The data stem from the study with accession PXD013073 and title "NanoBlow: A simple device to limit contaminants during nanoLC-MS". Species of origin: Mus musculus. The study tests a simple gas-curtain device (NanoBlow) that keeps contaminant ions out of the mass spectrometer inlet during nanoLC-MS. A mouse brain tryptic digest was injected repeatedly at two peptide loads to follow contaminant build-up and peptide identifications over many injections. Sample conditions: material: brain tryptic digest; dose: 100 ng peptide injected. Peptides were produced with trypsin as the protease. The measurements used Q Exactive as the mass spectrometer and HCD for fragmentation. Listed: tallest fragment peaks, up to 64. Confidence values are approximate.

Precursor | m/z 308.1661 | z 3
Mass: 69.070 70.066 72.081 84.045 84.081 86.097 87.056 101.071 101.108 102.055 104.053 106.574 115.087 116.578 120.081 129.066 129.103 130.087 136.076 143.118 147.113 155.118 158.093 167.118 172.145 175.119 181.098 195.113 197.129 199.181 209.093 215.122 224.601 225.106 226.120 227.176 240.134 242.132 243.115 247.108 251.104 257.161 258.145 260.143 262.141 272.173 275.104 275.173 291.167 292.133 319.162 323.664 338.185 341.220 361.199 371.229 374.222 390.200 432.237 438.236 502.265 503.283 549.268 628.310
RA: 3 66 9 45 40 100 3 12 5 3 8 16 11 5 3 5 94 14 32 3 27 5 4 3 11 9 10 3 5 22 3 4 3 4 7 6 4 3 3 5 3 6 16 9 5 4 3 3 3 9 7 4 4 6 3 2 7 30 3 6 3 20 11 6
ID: KMPQYQK
Confidence: very strong, 99%
Order not fixed by the main ion series: K1-M2, P3-Q4
Annotation: 147.113 y1, 275.173 y2, 438.236 y3, 260.143 b2, 129.103 y1-H2O, 130.087 y1-NH3, 257.161 y2-H2O, 258.145 y2-NH3, 549.268 y4-NH3, 323.664 y5-NH3^2, 242.132 b2-H2O, 243.115 b2-NH3, 101.108 a1, 70.066 imm. P, 84.045 imm. Q-NH3, 84.081 imm. K-NH3, 101.071 imm. Q, 104.053 imm. M, 136.076 imm. Y